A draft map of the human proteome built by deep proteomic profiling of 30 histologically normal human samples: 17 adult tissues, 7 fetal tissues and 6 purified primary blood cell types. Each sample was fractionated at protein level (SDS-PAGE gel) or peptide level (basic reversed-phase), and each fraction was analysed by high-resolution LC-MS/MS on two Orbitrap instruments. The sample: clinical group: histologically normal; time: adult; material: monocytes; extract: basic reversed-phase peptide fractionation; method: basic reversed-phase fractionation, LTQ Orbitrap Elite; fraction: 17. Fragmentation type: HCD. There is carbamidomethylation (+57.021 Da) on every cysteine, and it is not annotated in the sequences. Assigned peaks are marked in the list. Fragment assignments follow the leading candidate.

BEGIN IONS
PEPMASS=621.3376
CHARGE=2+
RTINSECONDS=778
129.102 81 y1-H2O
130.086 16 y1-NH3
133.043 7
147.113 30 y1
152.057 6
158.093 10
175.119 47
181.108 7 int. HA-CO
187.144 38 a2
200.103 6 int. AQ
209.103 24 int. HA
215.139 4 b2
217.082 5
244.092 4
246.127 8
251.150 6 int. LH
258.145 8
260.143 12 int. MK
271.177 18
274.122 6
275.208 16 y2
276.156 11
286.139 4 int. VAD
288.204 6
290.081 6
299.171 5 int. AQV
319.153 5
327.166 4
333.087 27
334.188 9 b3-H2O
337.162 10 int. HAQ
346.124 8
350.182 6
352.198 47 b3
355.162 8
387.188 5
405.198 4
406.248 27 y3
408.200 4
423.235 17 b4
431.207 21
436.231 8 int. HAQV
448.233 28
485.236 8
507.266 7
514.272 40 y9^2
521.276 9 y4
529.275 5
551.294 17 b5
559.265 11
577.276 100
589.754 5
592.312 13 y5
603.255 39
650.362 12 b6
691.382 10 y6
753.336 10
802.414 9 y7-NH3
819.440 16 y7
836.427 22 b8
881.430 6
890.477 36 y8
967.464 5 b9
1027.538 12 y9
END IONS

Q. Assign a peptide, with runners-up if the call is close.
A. TLHAQVADMKK
Certainty: near certain, 99%

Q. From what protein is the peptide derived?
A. Myosin-9 (MYH9, P35579), residues 1361 to 1371.

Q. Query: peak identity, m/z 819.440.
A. Identity of m/z 819.440: y7 - the last 7 residues (QVADMKK), charge 1+.

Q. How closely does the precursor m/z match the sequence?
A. The calculated m/z equals 621.3372; accordingly, the error equals +0.7 ppm.

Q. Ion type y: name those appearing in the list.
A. y1, y2, y3, y4, y5, y6, y7, y8 and y9.